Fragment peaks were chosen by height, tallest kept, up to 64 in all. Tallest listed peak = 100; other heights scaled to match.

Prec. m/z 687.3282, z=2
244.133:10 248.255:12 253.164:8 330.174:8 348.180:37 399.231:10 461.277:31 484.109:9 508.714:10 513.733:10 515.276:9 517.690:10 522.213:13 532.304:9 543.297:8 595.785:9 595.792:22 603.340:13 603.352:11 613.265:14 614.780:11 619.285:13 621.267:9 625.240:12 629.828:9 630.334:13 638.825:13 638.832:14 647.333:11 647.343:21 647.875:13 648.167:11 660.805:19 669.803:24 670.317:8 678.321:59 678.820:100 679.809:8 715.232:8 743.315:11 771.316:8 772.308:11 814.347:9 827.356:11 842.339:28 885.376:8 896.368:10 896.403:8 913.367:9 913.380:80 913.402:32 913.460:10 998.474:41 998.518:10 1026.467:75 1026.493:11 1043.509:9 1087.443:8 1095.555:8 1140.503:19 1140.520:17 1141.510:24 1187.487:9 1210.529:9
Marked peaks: {"y3": 348.180, "y4": 461.277, "y5": 532.304, "y6": 603.340, "b3": 399.231, "b5": 771.316, "b6": 842.339, "b7": 913.380, "b8": 1026.467, "b8++": 513.733, "b9": 1140.503, "y3-H2O": 330.174, "y5-NH3": 515.276, "y9-NH3": 1087.443, "b2-NH3": 253.164, "b4-NH3": 625.240, "b7-NH3": 896.368, "b10-NH3": 1210.529, "a6": 814.347, "a7": 885.376, "precursor-H2O++": 678.321, "precursor-NH3++": 678.820, "b9 13C": 1141.510}
Putative IDs:
1. LREY[Phospho]EAALNSK 99%
Mods: phosphorylation on Y4; Calculated mass: 1372.6388 Da; Mass error: +2.2 ppm; Bonds covered: 6 of 10; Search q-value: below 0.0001; Order not shown by the fragments: L1-E3, Y4-E5, S10-K11

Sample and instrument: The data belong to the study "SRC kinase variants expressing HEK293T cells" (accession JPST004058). The analysed material came from Homo sapiens. Proteolysis was carried out with trypsin.